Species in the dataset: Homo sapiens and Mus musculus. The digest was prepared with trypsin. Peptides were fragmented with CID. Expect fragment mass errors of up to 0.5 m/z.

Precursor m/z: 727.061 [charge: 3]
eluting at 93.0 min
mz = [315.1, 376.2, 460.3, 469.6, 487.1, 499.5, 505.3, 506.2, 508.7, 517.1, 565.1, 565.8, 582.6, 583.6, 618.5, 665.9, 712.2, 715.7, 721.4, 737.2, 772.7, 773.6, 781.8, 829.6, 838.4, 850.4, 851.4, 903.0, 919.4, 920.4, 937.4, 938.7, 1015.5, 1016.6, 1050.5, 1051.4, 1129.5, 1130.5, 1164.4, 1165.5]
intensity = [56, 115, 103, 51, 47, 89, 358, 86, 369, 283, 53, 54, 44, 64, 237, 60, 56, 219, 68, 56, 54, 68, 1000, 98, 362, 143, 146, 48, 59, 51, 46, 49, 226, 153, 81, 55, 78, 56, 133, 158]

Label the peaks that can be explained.
y1 (376.2), y2 (505.3), y3 (618.5), y7 (1015.5), y7 2+ (508.7), y8 (1129.5), y8 2+ (565.8), b5 (737.2), b6 (850.4), b7 (937.4), b8 (1050.5), b9 (1164.4), b13 2+ (781.8), b14 2+ (838.4), b7-H2O (919.4), y2 13C (506.2), y7 13C (1016.6), b8 13C (1051.4), y8 13C (1130.5)

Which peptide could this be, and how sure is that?
[TMT6plex]-GTYDAISLNPDNAIEK[TMT6plex]
Estimated confidence: 99%
Also possible: none

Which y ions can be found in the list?
y1, y2, y3, y7 and y8.

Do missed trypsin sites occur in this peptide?
No missed cleavages.

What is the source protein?
EEF1A lysine methyltransferase 2 (Eef1akmt2, Q9D853, Mus musculus), residues 154 to 169.

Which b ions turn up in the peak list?
b5, b6, b7, b8, b9, b13 and b14.